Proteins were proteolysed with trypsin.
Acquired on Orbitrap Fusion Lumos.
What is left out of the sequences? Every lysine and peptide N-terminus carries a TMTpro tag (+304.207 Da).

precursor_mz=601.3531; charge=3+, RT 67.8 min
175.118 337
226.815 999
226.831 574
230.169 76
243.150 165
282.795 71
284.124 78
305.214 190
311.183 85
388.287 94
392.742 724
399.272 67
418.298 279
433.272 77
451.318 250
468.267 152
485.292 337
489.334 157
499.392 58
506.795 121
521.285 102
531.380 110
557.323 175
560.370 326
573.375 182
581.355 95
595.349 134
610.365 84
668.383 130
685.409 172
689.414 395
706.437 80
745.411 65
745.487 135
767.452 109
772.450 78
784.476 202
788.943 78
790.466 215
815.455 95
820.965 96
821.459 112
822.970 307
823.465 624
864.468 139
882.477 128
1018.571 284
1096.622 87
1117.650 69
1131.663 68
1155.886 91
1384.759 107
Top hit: LAAETIDVSLPGRR, almost certain
Modified residues: only the fixed ones; Theoretical neutral mass: 1801.0382 Da; Error: -0.4 ppm; Explained intensity: 52%; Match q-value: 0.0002; Precursor neutral mass: 1801.037 Da; Order not shown by the fragments: I6-D7, S9-L10, P11-R13
Ions assigned:
* 175.118 = y1
* 243.150 = y4++
* 305.214 = whole tag
* 311.183 = PGR internal
* 392.742 = y7++
* 418.298 = b1
* 468.267 = y4-NH3
* 485.292 = y4
* 489.334 = b2
* 506.795 = y9++
* 557.323 = y10++
* 560.370 = b3
* 581.355 = y5-NH3
* 595.349 = parent-H2O+++
* 668.383 = y6-NH3
* 685.409 = y6
* 689.414 = b4
* 767.452 = y7-NH3
* 772.450 = b5-H2O
* 784.476 = y7
* 790.466 = b5
* 882.477 = y8-NH3
* 1018.571 = b7
* 1117.650 = b8
* 1384.759 = y13